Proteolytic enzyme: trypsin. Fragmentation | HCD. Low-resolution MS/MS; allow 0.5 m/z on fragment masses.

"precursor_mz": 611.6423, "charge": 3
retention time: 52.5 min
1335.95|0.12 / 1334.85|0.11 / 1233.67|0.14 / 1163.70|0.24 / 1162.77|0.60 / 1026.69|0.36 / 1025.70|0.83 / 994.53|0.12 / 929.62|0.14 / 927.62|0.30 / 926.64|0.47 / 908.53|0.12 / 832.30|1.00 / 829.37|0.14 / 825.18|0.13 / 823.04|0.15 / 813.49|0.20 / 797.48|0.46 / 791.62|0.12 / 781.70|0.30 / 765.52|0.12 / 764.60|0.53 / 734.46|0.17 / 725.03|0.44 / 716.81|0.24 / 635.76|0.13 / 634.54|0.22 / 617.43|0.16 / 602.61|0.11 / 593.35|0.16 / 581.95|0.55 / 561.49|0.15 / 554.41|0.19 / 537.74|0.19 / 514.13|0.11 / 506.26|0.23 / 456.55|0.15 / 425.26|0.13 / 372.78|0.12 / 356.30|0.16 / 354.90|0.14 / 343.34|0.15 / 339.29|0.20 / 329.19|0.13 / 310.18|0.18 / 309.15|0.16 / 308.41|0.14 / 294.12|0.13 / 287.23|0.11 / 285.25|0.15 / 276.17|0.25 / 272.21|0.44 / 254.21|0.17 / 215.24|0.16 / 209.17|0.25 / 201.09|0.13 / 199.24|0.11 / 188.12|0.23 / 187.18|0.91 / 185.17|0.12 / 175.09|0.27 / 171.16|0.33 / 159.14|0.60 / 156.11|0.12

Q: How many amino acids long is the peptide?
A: 16 amino acid residues.

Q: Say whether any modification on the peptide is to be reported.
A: No.

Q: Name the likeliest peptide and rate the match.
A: GITINTAHVEYQTETR
Confidence: 99%

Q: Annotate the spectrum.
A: 171.16 = b2, 175.09 = y1, 272.21 = b3, 276.17 = y2, 506.26 = y4, 581.95 = y9++, 617.43 = y10++ or y5-NH3, 634.54 = y5, 725.03 = y12++, 781.70 = y13++, 797.48 = y6, 832.30 = y14++, 908.53 = y7-H2O, 926.64 = y7, 927.62 = y7 isotope, 1025.70 = y8, 1026.69 = y8 isotope, 1162.77 = y9, 1163.70 = y9 isotope, 1233.67 = y10, 1334.85 = y11, 1335.95 = y11 isotope

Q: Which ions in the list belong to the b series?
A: b2 and b3.